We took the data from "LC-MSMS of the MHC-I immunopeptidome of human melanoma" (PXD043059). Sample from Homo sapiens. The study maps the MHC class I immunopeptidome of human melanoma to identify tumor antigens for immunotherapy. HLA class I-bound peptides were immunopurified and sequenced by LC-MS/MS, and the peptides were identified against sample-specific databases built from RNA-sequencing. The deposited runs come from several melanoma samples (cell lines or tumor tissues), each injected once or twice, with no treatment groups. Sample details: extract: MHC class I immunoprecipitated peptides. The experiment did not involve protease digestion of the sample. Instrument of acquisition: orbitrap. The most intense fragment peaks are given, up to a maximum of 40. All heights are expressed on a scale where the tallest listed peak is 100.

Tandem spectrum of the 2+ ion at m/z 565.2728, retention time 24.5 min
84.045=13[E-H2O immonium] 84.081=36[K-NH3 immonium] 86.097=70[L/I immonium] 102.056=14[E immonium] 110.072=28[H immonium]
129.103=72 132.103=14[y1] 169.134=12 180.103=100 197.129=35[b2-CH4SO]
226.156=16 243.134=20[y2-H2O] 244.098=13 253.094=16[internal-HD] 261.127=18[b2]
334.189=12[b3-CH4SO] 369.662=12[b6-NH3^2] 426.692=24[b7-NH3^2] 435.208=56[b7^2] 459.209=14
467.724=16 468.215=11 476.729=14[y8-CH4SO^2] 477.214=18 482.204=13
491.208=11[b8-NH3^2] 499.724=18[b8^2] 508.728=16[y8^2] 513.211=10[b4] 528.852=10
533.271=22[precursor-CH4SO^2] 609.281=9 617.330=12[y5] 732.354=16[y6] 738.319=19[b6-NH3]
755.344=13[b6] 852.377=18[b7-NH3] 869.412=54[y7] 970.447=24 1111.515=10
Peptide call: LM[+15.9949]HDKNNEI (confidence 99%)
PTMs: oxidation on M2 | Monoisotopic mass: 1128.5234 Da | Error: +6.8 ppm | Species: Homo sapiens | Observed mass: 1128.531 Da